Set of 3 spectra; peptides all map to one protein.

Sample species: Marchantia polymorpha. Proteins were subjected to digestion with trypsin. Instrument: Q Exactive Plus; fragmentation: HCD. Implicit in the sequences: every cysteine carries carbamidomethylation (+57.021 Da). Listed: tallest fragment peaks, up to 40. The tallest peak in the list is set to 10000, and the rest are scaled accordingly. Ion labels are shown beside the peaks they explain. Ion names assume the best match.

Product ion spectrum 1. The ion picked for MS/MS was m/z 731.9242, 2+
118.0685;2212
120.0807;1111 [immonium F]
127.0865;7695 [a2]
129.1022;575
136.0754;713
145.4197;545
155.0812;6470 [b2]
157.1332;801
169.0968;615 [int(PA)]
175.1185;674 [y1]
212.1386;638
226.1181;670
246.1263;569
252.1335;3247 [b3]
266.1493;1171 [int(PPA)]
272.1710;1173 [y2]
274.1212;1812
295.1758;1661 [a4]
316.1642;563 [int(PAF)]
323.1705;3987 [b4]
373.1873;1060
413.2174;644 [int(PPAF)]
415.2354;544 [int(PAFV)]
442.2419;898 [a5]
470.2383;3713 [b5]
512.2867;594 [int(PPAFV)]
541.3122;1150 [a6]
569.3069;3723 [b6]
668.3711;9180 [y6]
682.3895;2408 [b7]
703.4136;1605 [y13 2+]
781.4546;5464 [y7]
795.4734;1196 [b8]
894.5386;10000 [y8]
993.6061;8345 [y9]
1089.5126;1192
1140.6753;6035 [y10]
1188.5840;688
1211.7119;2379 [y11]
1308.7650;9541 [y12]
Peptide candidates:
#1 GPPAFVIIPEAVPR (0.99)

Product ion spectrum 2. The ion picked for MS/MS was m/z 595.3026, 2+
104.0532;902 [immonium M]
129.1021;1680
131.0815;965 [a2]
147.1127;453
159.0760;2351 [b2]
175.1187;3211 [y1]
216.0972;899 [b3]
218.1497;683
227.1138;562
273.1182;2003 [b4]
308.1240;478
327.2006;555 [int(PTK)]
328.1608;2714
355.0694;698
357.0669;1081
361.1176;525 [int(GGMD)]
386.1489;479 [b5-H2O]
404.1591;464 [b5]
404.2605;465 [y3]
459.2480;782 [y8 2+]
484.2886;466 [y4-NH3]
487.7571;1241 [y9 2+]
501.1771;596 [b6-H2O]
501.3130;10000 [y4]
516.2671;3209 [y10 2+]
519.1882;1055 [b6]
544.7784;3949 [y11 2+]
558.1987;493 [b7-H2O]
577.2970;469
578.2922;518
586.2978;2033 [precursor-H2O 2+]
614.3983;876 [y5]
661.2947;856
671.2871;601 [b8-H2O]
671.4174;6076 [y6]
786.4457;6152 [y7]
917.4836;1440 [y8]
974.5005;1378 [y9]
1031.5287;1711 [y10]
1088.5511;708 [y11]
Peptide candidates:
#1 TGGGMDGLPTKR (0.99)

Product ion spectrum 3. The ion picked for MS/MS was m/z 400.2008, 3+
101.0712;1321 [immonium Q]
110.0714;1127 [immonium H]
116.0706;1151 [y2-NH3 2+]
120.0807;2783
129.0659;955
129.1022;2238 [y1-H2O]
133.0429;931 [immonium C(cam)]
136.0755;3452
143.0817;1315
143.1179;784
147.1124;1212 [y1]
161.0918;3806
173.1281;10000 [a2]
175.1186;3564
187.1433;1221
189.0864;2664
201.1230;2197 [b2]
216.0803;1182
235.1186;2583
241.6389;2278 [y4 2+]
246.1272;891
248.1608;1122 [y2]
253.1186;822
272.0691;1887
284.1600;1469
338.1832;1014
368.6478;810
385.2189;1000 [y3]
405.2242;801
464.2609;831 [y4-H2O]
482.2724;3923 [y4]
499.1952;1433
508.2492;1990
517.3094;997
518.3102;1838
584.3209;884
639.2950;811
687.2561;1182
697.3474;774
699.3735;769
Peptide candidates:
#1 SLQCIDPHTK (0.99)

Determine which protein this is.
Eukaryotic translation initiation factor 3 subunit C (AXG93_1247s1120, A0A176WN22).

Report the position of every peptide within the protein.
SLQCIDPHTK (382-391), GPPAFVIIPEAVPR (486-499), TGGGMDGLPTKR (836-847).

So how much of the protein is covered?
36 of 981 residues (4%).